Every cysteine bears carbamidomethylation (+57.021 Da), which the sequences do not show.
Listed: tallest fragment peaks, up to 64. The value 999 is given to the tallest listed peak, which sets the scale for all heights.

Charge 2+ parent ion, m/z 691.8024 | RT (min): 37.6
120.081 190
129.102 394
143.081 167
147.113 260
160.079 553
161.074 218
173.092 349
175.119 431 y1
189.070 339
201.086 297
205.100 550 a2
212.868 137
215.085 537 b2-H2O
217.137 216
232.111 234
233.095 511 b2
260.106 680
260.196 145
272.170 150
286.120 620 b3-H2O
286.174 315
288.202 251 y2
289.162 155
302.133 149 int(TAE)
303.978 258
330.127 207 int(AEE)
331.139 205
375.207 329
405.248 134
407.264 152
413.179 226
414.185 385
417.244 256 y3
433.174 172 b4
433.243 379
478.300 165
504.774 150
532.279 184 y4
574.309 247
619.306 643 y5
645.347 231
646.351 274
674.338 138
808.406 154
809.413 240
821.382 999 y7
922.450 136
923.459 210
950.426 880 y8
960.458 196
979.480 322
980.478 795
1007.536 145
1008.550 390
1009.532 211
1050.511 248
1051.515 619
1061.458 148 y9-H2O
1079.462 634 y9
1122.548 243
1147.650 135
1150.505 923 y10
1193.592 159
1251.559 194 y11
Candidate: MTAEEMASDELR
Assignment confidence: high, 99%
Mods: none; Elemental formula: C54H91N15O23S2; Monoisotopic mass: 1381.5854 Da; Intensity explained: 40%; Bond coverage: 10 of 11; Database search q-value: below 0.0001; Protein's organism: Homo sapiens; Precursor neutral mass: 1381.590 Da
Probably co-isolated: GMAAAGNYAWVNR (2+, m/z 690.83): b2 189.070, b3 260.106, y2 289.162, y4 574.309, y5 645.347, y6 808.406, y7 922.450, y8 979.480, y9 1050.511

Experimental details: The specimen is from Homo sapiens. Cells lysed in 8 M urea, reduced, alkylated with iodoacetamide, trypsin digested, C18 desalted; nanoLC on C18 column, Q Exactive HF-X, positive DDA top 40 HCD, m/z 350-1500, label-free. Conditions of this sample: run type: blank. Proteolysis was carried out with trypsin. These are HCD spectra.